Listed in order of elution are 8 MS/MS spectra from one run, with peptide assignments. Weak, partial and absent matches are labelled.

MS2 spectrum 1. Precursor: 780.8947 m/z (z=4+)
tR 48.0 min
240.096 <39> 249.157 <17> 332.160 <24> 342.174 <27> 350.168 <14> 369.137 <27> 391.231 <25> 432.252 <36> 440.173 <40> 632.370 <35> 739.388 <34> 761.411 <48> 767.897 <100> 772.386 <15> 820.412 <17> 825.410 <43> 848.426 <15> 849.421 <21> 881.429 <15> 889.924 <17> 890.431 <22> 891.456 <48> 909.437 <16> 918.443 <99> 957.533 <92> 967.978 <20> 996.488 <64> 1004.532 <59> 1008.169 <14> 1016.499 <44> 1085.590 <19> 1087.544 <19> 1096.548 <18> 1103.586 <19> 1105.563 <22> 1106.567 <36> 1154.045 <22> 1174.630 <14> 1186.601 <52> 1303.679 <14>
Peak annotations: y4 (432.252) | y6 +TV (632.370) | y7 +E (761.411) | y9 +PV (957.533) | y10 +Q (1085.590) | y13²⁺ +PTH[Carbamidomethyl] (739.388) | y14²⁺ +G (767.897) | y15²⁺ +D (825.410) | y16²⁺ +E (889.924) | y17²⁺ +G (918.443) | y18²⁺ +V (967.978) | y19²⁺ +G (996.488) | y21²⁺ +SI (1096.548) | y22²⁺ +D (1154.045) | b3 +VSY (350.168) | b9 (1016.499) | b11 +IG (1186.601) | y16-NH3²⁺ (881.429) | y17-H2O²⁺ (909.437) | y21-H2O²⁺ (1087.544) | b3-H2O (332.160) | y16²⁺ isotope (890.431)
Putative peptide: VSYILTHDSIGVGEDGPTH[Carbamidomethyl]QPVETVSGLR
Estimated probability: 70%
Runners-up: nothing close

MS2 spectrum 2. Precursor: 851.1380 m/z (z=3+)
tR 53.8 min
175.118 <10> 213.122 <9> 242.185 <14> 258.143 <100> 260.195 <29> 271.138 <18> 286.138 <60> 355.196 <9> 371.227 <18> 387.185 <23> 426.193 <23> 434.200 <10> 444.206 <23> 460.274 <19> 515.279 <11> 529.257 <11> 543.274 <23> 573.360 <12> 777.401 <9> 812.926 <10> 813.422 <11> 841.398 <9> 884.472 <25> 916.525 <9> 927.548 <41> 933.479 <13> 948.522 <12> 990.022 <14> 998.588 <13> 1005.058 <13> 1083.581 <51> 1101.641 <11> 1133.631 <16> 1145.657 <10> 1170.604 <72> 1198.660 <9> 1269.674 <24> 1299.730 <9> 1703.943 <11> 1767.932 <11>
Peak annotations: y2 +IK (260.195) | y4 +AE (460.274) | y5 +I (573.360) | y9 (927.548) | y10 +A (998.588) | y11 +F (1145.657) | y17 (1767.932) | y17²⁺ (884.472) | y18²⁺ +K (948.522) | y19²⁺ +I (1005.058) | y22²⁺ +TGV (1133.631) | b2 +[Carbamidomethyl]-VE (286.138) | b3 +T (387.185) | b4 +G (444.206) | b5 +V (543.274) | b14²⁺ (777.401) | b15²⁺ +A (812.926) | b18²⁺ +PSG (933.479) | b19²⁺ +I (990.022) | y2-H2O (242.185) | y3-H2O (371.227) | y13-CH4SO (1299.730) | y17-CH4SO (1703.943) | y18-CH4SO²⁺ (916.525) | b4-H2O (426.193) | a2 (258.143) | a5 (515.279) | int PSGI (355.196) | b15²⁺ isotope (813.422)
Putative peptide: [Carbamidomethyl]-VETGVIKPGIHAM[Oxidation]FAPSGIIAEIK
Estimated probability: 40%
Runners-up: [Carbamidomethyl]-VETGVIKP[Oxidation]GIHAMFAPSGIIAEIK [20%]; VE[Carbamidomethyl]TGVIKPGIHAM[Oxidation]FAPSGIIAEIK [10%]; [Carbamidomethyl]-VETGVIKPGIH[Oxidation]AMFAPSGIIAEIK [5%]
The fragments leave the site open.

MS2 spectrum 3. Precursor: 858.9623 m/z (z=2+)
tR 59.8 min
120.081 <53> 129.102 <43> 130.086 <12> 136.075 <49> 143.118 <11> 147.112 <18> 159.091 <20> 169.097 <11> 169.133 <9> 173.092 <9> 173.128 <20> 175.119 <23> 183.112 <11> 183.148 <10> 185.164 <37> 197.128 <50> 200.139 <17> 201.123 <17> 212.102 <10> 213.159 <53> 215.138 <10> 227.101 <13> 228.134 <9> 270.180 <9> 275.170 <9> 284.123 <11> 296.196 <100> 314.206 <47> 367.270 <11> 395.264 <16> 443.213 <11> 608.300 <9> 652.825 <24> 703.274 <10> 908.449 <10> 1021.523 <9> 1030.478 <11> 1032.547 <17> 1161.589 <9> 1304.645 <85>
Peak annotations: y1 +K (147.112) | y8 (908.449) | y9 +L (1021.523) | y11 +PE[Carbamidomethyl] (1304.645) | y11²⁺ (652.825) | b2 +VL (213.159) | b3 +T (314.206) | y1-H2O (129.102) | y1-NH3 (130.086) | y2-H2O (200.139) | y2-NH3 (201.123) | b3-H2O (296.196) | b4-H2O (395.264) | a2 (185.164) | int VP-CO (169.133) | int VP (197.128) | int LT (215.138) | int PE[Carbamidomethyl] (284.123) | Imm-F (120.081)
Putative peptide: VLTVPE[Carbamidomethyl]LTQQAFDAK
Estimated probability: 35%
Runners-up: nothing close

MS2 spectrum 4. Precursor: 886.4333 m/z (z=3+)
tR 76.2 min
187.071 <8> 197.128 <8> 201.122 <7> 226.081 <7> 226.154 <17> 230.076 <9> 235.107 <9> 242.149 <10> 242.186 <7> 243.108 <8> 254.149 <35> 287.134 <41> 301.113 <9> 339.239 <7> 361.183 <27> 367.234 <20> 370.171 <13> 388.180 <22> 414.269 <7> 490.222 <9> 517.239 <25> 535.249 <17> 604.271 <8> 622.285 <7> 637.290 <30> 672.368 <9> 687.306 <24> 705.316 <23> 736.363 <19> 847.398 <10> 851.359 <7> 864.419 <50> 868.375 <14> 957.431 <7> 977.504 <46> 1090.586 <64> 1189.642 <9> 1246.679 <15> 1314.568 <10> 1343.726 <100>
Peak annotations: y3 +GER (361.183) | y4 +E (490.222) | y5 +F (637.290) | y6 +V (736.363) | y7 +Q (864.419) | y8 +I (977.504) | y9 +L (1090.586) | y10 +V (1189.642) | y11 +G (1246.679) | y12 +P (1343.726) | y12²⁺ (672.368) | b2 +[Carbamidomethyl]-TQ (287.134) | b3 +T (388.180) | b4 +F (535.249) | b5 +S (622.285) | b8 +TYA (957.431) | b11 +DNQ (1314.568) | y7-NH3 (847.398) | b3-H2O (370.171) | b4-H2O (517.239) | b5-H2O (604.271) | b6-H2O (705.316) | b7-H2O (868.375) | int AD (187.071) | int DN (230.076) | int FS (235.107) | int IQ (242.149) | int NQ (243.108) | int PGV (254.149) | int ADN (301.113) | int PGVL (367.234)
Putative peptide: [Carbamidomethyl]-TQTFSTYADNQPGVLIQVFEGER
Estimated probability: 75%
Runners-up: nothing close

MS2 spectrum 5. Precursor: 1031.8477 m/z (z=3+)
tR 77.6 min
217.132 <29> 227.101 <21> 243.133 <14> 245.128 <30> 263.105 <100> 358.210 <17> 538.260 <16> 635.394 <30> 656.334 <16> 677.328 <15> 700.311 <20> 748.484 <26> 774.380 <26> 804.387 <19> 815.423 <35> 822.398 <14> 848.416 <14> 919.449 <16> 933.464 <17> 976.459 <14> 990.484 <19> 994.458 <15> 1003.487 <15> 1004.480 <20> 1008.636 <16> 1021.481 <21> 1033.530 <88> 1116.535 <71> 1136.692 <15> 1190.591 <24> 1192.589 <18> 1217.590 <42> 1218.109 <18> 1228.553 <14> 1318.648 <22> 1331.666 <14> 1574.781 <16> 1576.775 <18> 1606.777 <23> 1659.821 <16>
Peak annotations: y5 (656.334) | y9 (1116.535) | y10 +T (1217.590) | y13 +PFL (1574.781) | b5 (538.260) | b10 (1021.481) | b10-H2O (1003.487)
Putative peptide: AALEH[Oxidation]PDATVVAVNDPFLTPEYAAYQFK
Estimated probability: 35%
Runners-up: nothing close

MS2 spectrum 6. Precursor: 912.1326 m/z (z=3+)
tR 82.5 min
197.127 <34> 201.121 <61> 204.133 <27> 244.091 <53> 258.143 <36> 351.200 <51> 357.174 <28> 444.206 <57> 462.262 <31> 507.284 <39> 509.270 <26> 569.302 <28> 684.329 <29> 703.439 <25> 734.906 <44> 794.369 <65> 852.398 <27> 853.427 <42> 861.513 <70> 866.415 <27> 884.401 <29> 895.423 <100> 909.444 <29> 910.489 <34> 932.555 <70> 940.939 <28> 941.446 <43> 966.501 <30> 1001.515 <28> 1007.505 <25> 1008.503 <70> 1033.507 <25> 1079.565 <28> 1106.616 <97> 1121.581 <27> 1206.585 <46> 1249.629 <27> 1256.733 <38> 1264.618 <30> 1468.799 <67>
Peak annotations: y4 (462.262) | y6 +KL (703.439) | y10 (1206.585) | y15²⁺ (884.401) | y16²⁺ +L (940.939) | b2 +SL (201.121) | b4 +QD (444.206) | y15-CH4SO²⁺ (852.398) | y16²⁺ isotope (941.446)
Putative peptide: SLQDIIAILGM[Oxidation]DELSED[Carbamidomethyl]DKLTVSR
Estimated probability: 15%
Runners-up: SLQDIIAILGM[Oxidation]DELSEDD[Carbamidomethyl]KLTVSR [15%]; SLQDIIAILGM[Oxidation]DELSE[Carbamidomethyl]DDKLTVSR [10%]
The fragments leave the site open.

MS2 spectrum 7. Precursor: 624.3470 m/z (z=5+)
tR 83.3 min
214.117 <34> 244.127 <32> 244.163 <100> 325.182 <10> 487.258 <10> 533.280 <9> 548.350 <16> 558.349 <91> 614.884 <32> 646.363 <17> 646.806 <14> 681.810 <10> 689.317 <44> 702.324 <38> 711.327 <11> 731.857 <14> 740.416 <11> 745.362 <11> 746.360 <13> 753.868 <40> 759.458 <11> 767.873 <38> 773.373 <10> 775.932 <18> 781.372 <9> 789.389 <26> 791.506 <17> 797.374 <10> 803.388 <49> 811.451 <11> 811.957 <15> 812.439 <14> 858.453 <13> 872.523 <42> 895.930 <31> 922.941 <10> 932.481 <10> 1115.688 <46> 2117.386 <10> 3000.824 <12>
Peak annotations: y2 +PK (244.163) | y7 (791.506) | y10 +PNI (1115.688) | y10²⁺ (558.349) | y11²⁺ +L (614.884) | b13²⁺ (711.327) | b14²⁺ +I (767.873) | b15²⁺ +A (803.388) | b18²⁺ +AGG (895.930) | b13-H2O²⁺ (702.324) | int GGV (214.117) | int LPN (325.182) | int PNIHA (533.280) | int PNIHAI (646.363)
Putative peptide: NDEELNKLLGGVTIAAGGVLPNIHAILLPK + a potassium ion in place of a proton (+37.956 Da) (site open)
Estimated probability: 40%
Runners-up: nothing close

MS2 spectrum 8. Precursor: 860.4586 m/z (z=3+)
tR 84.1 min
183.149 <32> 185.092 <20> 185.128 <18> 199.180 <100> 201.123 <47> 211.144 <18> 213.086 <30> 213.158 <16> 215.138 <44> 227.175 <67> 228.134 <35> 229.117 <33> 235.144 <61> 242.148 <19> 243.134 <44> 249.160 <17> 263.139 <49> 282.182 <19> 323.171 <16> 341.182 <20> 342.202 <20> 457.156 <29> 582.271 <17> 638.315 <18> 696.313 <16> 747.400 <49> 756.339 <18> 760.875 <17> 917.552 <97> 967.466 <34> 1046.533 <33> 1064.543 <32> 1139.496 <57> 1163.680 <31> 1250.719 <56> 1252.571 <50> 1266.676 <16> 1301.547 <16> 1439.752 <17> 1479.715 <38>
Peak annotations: y12 (1266.676) | y2-NH3 (201.123) | b2-H2O (213.086) | b4-H2O (457.156) | b14-H2O (1439.752)
Putative peptide: ETEDLDVIIIATGSEVQH[Carbamidomethyl]ALVAAK
Estimated probability: 25%
Runners-up: ETEDLDVIIIATGSE[Carbamidomethyl]VQHALVAAK [10%]
The fragments leave the site open.

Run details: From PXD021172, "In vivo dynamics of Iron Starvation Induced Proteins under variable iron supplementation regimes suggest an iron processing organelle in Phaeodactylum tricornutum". The sample was taken from Phaeodactylum tricornutum. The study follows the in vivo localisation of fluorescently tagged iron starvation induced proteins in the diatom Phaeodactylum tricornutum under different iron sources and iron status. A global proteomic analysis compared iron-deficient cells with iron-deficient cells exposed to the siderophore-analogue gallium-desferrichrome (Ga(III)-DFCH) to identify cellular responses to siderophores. Conditions of this sample: material: cells. The digest was prepared with trypsin. Instrument | Q Exactive Plus.